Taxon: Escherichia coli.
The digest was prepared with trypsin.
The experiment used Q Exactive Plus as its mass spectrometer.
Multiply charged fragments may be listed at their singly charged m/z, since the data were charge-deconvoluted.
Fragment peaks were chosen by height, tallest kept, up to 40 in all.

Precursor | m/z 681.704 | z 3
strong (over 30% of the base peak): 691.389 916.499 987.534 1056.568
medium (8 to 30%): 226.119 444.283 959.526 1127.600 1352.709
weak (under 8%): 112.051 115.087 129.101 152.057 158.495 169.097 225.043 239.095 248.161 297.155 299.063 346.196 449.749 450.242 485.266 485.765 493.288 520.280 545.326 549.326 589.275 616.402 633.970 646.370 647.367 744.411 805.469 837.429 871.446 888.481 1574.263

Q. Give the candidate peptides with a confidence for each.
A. APRPAPTPQAPAQNTTPVTK
Match confidence: firm, 99%

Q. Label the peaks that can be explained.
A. 129.101: y(1)-H2O+; 169.097: b(2)+; 226.119: internal-PQ; 248.161: y(2)+; 297.155: internal-PQA; 346.196: b(7)++; 444.283: y(4)+; 449.749: b(9)-H2O++; 450.242: b(9)-NH3++; 485.266: b(10)-H2O++; 485.765: b(10)-NH3++; 493.288: b(5)+; 520.280: y(10)-NH3++; 545.326: y(5)+; 646.370: y(6)+; 691.389: b(7)+; 871.446: y(8)-NH3+; 888.481: y(8)+; 916.499: b(9)+; 959.526: y(9)+; 987.534: b(10)+; 1056.568: y(10)+; 1127.600: y(11)+; 1352.709: y(13)+